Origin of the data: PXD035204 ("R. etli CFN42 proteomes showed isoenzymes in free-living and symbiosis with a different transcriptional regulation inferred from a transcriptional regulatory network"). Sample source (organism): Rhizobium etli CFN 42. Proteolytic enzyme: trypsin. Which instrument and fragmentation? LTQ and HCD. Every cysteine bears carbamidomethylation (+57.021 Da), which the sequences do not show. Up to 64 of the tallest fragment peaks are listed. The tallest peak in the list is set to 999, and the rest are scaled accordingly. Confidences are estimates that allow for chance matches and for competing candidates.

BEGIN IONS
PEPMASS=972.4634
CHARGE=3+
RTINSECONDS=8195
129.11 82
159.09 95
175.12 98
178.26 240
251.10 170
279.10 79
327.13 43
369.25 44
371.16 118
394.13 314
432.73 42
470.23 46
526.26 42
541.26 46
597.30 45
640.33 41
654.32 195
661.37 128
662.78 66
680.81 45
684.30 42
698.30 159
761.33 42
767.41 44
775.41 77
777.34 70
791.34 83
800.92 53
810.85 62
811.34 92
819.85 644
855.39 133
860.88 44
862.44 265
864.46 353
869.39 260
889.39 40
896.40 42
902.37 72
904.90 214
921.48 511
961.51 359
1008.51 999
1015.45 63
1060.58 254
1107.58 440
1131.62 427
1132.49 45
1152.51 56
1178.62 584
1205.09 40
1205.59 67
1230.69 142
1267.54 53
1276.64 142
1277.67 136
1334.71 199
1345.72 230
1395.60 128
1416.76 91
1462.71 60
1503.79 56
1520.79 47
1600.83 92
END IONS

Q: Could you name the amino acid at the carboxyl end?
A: R (arginine).

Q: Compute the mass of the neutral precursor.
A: That works out to 2914.368 Da: (m/z − 1.00728) × 3.

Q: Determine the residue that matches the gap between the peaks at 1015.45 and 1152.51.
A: The peaks are 137.06 apart, matching histidine (H) with residue mass 137.06.

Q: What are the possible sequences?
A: {"DYDISGNHIHDGAWGVAVSGPIGASYTR": "99%"}

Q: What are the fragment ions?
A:
1008.51 → y10
819.85 → b15^2+
1178.62 → y12
921.48 → y9
1107.58 → y11
864.46 → y8
394.13 → b3
869.39 → b16^2+
904.90 → b17^2+
1334.71 → y14
654.32 → y6
251.10 → a2
698.30 → b13^2+
1395.60 → b13
175.12 → y1
159.09 → Imm-W
811.34 → b15-NH3^2+
791.34 → b14^2+
279.10 → b2
902.37 → b8
1205.59 → y24^2+ 13C
662.78 → b12^2+
1015.45 → b9
810.85 → b15-H2O^2+
1152.51 → b10
1267.54 → b11
1520.79 → y15
597.30 → y5
860.88 → b16-NH3^2+
767.41 → y7
526.26 → y4
896.40 → b17-NH3^2+
432.73 → y8^2+
1205.09 → y24^2+
Another precursor seems to contribute: ETNPSADVAVVSNPEFLR, charge 2, m/z 972.99; its peaks: y5 661.37, y6 775.41, y7 862.44, y8 961.51, y9 1060.58, y10 1131.62, y11 1230.69, y12 1345.72, y13 1416.76, y14 1503.79, y15 1600.83